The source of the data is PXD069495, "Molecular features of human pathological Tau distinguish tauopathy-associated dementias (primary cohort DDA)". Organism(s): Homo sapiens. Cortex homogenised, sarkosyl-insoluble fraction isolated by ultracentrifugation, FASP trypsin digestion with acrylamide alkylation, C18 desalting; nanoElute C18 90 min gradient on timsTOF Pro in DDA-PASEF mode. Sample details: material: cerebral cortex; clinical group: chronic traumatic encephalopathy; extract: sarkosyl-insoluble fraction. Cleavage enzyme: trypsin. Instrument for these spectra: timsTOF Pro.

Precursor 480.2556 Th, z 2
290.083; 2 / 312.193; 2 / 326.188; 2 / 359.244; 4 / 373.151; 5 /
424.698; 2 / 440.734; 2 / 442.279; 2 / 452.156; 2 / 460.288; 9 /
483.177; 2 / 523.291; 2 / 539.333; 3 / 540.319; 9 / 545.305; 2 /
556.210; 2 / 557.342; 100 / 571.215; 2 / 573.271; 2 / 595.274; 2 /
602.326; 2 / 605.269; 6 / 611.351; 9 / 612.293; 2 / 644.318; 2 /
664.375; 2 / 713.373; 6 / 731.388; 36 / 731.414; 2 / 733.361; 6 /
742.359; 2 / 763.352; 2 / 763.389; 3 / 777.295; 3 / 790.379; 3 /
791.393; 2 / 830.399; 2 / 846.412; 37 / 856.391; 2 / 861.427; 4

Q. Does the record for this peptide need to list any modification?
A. Yes, propionamide on C3.

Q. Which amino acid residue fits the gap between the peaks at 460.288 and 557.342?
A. They sit 97.054 apart, and that matches proline (P) (residue mass 97.053).

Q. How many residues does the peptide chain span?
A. Peptide length = 8 residues.

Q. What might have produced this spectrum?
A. IDC[+71.0371]PTLAR
Estimated probability: 0.99

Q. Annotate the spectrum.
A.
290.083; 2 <internal DC[+71.0371]> / 312.193; 2 <internal PTL> / 326.188; 2 <unassigned> / 359.244; 4 <y3> / 373.151; 5 <unassigned> /
424.698; 2 <unassigned> / 440.734; 2 <unassigned> / 442.279; 2 <y4-H2O> / 452.156; 2 <unassigned> / 460.288; 9 <y4> /
483.177; 2 <unassigned> / 523.291; 2 <unassigned> / 539.333; 3 <y5-H2O> / 540.319; 9 <y5-NH3> / 545.305; 2 <unassigned> /
556.210; 2 <unassigned> / 557.342; 100 <y5> / 571.215; 2 <unassigned> / 573.271; 2 <unassigned> / 595.274; 2 <unassigned> /
602.326; 2 <unassigned> / 605.269; 6 <unassigned> / 611.351; 9 <unassigned> / 612.293; 2 <unassigned> / 644.318; 2 <unassigned> /
664.375; 2 <unassigned> / 713.373; 6 <y6-H2O> / 731.388; 36 <y6> / 731.414; 2 <unassigned> / 733.361; 6 <unassigned> /
742.359; 2 <unassigned> / 763.352; 2 <unassigned> / 763.389; 3 <unassigned> / 777.295; 3 <unassigned> / 790.379; 3 <unassigned> /
791.393; 2 <unassigned> / 830.399; 2 <unassigned> / 846.412; 37 <y7> / 856.391; 2 <unassigned> / 861.427; 4 <unassigned>

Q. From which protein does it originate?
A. cGMP-dependent 3',5'-cyclic phosphodiesterase (PDE2A, O00408), residues 634 to 641.